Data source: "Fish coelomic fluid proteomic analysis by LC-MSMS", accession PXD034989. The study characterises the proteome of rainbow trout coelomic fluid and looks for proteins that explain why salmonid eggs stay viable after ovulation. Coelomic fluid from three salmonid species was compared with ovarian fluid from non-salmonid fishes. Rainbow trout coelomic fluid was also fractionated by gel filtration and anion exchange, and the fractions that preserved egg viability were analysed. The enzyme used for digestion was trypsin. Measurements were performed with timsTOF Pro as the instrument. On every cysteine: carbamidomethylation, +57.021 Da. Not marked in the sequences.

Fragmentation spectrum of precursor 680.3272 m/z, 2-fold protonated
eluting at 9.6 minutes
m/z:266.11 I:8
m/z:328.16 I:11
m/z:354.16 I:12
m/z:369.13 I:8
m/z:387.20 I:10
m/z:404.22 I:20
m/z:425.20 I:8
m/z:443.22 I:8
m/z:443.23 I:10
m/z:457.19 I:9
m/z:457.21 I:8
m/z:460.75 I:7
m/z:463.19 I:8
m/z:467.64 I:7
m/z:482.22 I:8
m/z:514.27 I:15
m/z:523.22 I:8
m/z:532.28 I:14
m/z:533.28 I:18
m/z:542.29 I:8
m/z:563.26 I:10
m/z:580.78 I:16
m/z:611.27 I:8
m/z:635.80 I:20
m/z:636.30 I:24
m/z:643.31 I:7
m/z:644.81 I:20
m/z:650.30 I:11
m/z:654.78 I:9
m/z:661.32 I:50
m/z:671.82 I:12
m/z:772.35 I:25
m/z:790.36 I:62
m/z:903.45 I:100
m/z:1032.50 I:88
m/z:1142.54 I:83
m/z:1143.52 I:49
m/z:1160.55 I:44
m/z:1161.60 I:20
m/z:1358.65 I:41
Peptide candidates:
1. AQQELEEQTQR	99%
PTMs: none; Error: -2.0 ppm; Explained intensity: 74%; Bonds covered: 8 of 10; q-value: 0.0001; From protein: Moesin a (msna, A0A8D0DC85); Neutral mass: 1358.640 Da
Assignments:
m/z 404.22: y3
m/z 532.28: y4
m/z 661.32: y5
m/z 790.36: y6
m/z 903.45: y7
m/z 1032.50: y8
m/z 1160.55: y9
m/z 580.78: y9^2+
m/z 644.81: y10^2+
m/z 328.16: b3
m/z 457.21: b4
m/z 387.20: y3-NH3
m/z 514.27: y4-H2O
m/z 643.31: y5-H2O
m/z 772.35: y6-H2O
m/z 443.22: y7-H2O^2+
m/z 1142.54: y9-H2O
m/z 1143.52: y9-NH3
m/z 635.80: y10-H2O^2+
m/z 636.30: y10-NH3^2+